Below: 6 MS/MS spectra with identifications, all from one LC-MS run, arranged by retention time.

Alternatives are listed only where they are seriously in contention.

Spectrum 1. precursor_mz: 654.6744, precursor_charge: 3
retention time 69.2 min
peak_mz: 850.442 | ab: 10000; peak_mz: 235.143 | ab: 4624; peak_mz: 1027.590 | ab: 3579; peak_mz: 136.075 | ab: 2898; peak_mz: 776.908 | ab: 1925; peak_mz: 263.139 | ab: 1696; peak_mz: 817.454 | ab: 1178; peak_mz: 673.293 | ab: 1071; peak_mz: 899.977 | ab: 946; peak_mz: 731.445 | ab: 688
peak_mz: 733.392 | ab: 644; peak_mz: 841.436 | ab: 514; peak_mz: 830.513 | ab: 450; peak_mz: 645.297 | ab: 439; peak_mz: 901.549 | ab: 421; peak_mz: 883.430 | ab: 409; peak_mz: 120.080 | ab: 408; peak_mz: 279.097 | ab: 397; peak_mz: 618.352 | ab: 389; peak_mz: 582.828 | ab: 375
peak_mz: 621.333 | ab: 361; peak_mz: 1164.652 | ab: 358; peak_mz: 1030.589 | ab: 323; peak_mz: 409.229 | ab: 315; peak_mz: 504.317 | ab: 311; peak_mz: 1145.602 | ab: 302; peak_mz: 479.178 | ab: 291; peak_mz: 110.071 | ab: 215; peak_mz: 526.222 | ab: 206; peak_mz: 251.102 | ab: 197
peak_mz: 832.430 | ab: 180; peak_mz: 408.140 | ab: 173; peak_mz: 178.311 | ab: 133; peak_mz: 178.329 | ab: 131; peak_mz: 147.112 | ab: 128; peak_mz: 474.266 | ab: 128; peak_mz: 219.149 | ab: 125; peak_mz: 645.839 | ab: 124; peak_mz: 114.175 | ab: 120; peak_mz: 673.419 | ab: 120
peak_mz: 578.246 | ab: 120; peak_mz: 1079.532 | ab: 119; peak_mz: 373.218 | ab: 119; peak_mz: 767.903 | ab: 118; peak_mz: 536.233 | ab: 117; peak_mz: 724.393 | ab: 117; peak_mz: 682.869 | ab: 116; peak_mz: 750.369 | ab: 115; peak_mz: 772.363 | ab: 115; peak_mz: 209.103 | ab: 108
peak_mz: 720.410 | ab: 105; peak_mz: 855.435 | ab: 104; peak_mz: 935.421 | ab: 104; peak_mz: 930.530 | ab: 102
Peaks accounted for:
373.218 → y3
474.266 → y4
621.333 → y5
817.454 → y7
409.229 → y7^2
930.530 → y8
1027.590 → y9
1164.652 → y10
582.828 → y10^2
618.352 → y11^2
682.869 → y12^2
733.392 → y13^2
776.908 → y14^2
850.442 → y15^2
899.977 → y16^2
263.139 → b2
935.421 → b8
724.393 → y13-H2O^2
767.903 → y14-H2O^2
841.436 → y15-H2O^2
235.143 → a2
209.103 → internal AH
110.071 → immonium H
120.080 → immonium F
136.075 → immonium Y
Sequence: YVFSTEAHPLPVFTPTR 99%
Error: -1.7 ppm
Intensity explained: 81%
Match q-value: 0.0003
Observed mass: 1961.001 Da

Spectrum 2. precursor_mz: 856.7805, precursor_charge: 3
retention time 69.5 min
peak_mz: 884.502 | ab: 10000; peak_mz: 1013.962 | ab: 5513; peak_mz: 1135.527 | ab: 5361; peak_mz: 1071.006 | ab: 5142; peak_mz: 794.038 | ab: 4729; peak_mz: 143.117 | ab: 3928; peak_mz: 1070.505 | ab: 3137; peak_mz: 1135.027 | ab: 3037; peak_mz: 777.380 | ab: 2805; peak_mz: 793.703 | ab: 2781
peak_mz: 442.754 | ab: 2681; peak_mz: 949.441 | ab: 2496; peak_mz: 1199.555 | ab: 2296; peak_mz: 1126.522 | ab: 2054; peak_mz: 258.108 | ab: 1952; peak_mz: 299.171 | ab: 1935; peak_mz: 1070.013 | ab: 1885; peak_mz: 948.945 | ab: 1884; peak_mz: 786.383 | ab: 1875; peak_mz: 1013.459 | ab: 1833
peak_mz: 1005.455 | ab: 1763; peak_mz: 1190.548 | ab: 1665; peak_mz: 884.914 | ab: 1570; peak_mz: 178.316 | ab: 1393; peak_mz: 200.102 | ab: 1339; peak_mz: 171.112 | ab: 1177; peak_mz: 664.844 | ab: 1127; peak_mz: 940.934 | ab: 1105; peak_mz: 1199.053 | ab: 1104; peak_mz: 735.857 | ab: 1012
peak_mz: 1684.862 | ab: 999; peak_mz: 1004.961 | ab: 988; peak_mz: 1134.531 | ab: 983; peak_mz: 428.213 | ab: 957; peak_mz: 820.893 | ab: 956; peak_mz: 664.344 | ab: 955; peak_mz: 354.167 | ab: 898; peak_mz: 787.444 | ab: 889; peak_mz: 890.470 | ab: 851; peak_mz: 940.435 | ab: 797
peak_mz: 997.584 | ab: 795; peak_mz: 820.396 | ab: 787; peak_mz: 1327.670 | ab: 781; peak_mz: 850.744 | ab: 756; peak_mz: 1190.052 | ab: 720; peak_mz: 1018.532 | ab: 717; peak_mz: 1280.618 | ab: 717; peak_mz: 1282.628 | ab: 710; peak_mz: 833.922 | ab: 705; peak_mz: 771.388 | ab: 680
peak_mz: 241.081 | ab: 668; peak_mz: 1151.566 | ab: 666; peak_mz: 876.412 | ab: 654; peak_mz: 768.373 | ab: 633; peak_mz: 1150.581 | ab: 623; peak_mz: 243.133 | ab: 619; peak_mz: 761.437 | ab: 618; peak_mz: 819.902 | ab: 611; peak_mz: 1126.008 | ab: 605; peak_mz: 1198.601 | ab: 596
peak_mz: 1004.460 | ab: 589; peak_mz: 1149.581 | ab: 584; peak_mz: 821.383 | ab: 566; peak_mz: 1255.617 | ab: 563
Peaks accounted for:
787.444 → y7
884.502 → y8
442.754 → y8^2
997.584 → y9
771.388 → b7
1198.601 → b12
1255.617 → b13
735.857 → b15^2
786.383 → b16^2
1684.862 → b17
890.470 → y18-H2O^2
777.380 → b16-H2O^2
833.922 → b17-H2O^2
428.213 → internal PATSA
Sequence: NPFANARPATSAGSQTLPPPLSFAR 90%
Error: -1.9 ppm
Intensity explained: 24%
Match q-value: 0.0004
Species: Rhodotorula toruloides
Observed mass: 2567.320 Da

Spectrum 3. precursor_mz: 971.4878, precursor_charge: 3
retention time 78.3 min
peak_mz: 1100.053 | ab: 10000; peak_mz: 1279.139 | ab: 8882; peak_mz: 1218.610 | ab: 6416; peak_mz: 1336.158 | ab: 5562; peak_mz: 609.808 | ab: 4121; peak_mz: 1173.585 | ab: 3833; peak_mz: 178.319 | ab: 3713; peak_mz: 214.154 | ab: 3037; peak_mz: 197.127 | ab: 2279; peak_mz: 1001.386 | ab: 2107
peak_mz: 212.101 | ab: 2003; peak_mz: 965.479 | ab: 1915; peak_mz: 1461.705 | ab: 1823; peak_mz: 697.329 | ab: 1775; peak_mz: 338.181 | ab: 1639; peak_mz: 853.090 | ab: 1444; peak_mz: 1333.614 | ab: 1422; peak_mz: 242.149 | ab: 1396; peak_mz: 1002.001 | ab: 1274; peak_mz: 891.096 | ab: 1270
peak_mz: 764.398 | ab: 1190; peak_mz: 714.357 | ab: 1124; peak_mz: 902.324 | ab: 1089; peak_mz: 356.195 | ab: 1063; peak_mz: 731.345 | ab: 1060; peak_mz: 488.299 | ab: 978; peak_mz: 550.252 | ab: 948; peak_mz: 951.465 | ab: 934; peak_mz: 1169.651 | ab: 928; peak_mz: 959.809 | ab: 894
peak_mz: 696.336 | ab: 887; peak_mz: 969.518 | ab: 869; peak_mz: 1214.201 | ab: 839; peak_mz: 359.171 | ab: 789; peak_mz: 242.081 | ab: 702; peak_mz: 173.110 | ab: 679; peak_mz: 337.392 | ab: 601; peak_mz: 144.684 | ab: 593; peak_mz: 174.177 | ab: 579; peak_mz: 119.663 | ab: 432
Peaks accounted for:
488.299 → y4
764.398 → y6
1218.610 → y10
609.808 → y10^2
1333.614 → y11
1461.705 → y13
731.345 → y13^2
951.465 → y17^2
1002.001 → y18^2
1100.053 → y20^2
1173.585 → y21^2
1279.139 → y23^2
853.090 → y23^3
1336.158 → y24^2
242.149 → b2
356.195 → b3
714.357 → b6
338.181 → b3-H2O
550.252 → b5-NH3
696.336 → b6-H2O
697.329 → b6-NH3
214.154 → a2
965.479 → p-H2O^3
197.127 → internal PV
212.101 → internal NP
359.171 → internal PNF
Sequence: QINPNFPVTQAIQGADPEEVFEANRK 90%
Error: -1.7 ppm
Intensity explained: 82%
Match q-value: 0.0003
Observed mass: 2911.442 Da

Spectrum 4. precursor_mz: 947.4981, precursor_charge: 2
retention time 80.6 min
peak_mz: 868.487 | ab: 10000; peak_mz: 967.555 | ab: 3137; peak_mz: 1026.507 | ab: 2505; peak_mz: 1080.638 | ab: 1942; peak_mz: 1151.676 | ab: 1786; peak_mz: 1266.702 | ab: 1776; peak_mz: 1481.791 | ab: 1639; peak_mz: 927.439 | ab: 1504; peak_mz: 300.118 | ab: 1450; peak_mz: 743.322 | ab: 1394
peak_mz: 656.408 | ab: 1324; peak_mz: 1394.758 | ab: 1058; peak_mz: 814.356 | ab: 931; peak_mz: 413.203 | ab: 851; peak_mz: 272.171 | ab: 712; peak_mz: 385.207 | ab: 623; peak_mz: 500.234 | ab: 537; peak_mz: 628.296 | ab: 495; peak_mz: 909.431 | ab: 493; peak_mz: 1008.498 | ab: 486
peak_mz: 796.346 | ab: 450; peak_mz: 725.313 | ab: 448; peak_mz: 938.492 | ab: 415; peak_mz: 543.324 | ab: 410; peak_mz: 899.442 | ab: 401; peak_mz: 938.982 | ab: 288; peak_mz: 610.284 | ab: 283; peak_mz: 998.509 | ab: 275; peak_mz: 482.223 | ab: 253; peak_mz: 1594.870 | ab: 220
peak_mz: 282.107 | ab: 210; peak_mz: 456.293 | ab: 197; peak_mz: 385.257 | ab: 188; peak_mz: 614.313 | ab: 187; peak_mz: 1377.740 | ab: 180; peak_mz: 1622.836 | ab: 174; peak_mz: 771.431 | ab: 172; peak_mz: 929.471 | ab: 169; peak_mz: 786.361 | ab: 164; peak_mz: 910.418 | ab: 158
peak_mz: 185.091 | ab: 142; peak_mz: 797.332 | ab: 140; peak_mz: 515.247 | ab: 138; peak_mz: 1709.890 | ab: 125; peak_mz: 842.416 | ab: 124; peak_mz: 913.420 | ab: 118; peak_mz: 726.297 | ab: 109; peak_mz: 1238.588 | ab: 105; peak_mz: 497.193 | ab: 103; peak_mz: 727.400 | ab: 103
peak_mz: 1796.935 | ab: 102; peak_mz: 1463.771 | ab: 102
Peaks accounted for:
272.171 → y2
385.257 → y3
456.293 → y4
543.324 → y5
656.408 → y6
771.431 → y7
868.487 → y8
967.555 → y9
1080.638 → y10
1151.676 → y11
1266.702 → y12
1394.758 → y13
1481.791 → y14
1594.870 → y15
1709.890 → y16
1796.935 → y17
185.091 → b2
300.118 → b3
413.203 → b4
500.234 → b5
628.296 → b6
743.322 → b7
814.356 → b8
927.439 → b9
1026.507 → b10
1238.588 → b12
1622.836 → b16
1377.740 → y13-NH3
1463.771 → y14-H2O
282.107 → b3-H2O
482.223 → b5-H2O
610.284 → b6-H2O
725.313 → b7-H2O
726.297 → b7-NH3
796.346 → b8-H2O
797.332 → b8-NH3
909.431 → b9-H2O
910.418 → b9-NH3
1008.498 → b10-H2O
385.207 → a4
786.361 → a8
899.442 → a9
998.509 → a10
938.492 → p-H2O^2
938.982 → p-NH3^2
Sequence: PSDLSQDALVPDLSALPR 99%
Error: -1.4 ppm
Intensity explained: 98%
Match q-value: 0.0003
Observed mass: 1892.982 Da

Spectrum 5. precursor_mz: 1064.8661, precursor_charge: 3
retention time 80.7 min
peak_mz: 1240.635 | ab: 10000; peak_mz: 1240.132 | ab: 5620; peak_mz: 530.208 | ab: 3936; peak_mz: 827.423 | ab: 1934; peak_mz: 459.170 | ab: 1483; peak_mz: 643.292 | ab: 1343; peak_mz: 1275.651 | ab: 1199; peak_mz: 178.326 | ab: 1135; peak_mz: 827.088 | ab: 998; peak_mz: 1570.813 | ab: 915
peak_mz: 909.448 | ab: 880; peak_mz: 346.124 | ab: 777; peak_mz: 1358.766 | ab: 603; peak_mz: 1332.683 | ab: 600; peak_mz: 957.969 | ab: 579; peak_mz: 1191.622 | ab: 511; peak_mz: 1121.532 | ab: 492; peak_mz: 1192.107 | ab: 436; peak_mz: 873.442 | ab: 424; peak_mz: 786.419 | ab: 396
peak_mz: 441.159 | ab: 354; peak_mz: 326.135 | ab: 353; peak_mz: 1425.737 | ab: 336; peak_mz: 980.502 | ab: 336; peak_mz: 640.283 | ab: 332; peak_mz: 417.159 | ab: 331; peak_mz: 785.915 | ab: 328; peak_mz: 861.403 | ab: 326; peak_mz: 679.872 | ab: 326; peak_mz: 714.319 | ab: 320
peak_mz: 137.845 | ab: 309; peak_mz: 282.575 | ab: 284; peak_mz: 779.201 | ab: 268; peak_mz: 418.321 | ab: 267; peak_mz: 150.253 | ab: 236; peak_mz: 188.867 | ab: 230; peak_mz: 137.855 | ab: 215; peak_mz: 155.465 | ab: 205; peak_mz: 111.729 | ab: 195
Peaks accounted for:
873.442 → y8
679.872 → y12^2
1570.813 → y14
785.915 → y14^2
1191.622 → y22^2
1240.132 → y23^2
1275.651 → y24^2
459.170 → b4
530.208 → b5
643.292 → b6
714.319 → b7
326.135 → b3-H2O
441.159 → b4-H2O
346.124 → internal TED
417.159 → internal TEDA
786.419 → y14^2 iso1
1240.635 → y23^2 iso1
Sequence: [+42.0106]-ATEDALAPPMQDAVAVPDFPIKPSDRPSSK 90%
Error: -1.4 ppm
Intensity explained: 72%
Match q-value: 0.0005
Observed mass: 3191.576 Da

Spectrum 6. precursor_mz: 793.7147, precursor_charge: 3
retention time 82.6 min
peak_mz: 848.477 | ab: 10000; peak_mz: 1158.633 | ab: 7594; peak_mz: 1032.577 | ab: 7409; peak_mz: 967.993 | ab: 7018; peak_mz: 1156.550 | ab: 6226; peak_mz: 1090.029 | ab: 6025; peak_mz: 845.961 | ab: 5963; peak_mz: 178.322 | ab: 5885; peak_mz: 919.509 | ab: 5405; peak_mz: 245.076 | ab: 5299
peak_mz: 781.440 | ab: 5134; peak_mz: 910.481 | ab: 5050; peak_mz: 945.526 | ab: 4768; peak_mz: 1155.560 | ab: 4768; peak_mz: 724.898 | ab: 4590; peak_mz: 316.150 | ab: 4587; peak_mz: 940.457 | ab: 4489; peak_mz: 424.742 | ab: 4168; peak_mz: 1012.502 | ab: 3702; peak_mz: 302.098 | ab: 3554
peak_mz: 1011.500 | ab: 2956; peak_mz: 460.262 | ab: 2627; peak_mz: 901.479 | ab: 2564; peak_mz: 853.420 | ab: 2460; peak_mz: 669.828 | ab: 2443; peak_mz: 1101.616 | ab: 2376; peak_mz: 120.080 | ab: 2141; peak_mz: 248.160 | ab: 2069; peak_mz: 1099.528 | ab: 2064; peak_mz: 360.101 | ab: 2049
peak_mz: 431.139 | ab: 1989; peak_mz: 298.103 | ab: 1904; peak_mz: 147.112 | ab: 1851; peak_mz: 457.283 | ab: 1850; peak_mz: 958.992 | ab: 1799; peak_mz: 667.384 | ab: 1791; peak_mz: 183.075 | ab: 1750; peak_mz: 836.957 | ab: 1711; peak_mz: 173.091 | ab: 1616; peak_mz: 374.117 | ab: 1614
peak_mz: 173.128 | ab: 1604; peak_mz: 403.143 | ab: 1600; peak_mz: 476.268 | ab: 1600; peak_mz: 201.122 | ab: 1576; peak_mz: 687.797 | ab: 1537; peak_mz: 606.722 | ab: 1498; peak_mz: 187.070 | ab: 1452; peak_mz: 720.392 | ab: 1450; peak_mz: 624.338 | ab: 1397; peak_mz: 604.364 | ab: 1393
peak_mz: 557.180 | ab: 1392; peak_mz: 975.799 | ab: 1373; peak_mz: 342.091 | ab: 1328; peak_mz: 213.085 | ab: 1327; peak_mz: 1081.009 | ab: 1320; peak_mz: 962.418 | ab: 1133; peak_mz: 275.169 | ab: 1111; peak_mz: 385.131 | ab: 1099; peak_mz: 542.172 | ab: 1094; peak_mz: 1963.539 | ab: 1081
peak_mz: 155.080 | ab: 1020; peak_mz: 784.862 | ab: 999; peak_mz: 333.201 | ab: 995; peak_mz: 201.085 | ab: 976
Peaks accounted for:
147.112 → y1
457.283 → y4
848.477 → y7
424.742 → y7^2
919.509 → y8
460.262 → y8^2
667.384 → y12^2
724.898 → y13^2
781.440 → y14^2
845.961 → y15^2
910.481 → y16^2
967.993 → y17^2
1090.029 → y19^2
201.085 → b2
836.957 → y15-H2O^2
901.479 → y16-H2O^2
958.992 → y17-H2O^2
183.075 → b2-H2O
298.103 → b3-H2O
542.172 → b5-H2O
173.091 → a2
155.080 → internal PG
173.128 → internal TV-CO
187.070 → internal AD
201.122 → internal TV
245.076 → internal DE
342.091 → internal DED-H2O
360.101 → internal DED
374.117 → internal EDE
431.139 → internal ADED
120.080 → immonium F
Sequence: EADEDEEIDTTVIAPFFPGRK 99%
Error: -2.3 ppm
Intensity explained: 51%
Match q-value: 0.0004
Observed mass: 2378.122 Da

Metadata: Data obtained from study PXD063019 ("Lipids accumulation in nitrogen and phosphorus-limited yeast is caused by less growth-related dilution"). The study covers Yarrowia lipolytica and Rhodotorula toruloides. The study tests whether lipid accumulation in nitrogen- or phosphorus-limited oleaginous yeasts comes from higher lipid biosynthetic flux or from less dilution by growth, using 13C-glucose tracing and quantitative proteomics in Rhodotorula toruloides and Yarrowia lipolytica. These runs are label-free, absolute-quantification proteomics of R. toruloides lysate spiked with the UPS2 standard and fractionated by reverse-phase HPLC. Proteins were cut into peptides with trypsin. Fragmentation | HCD.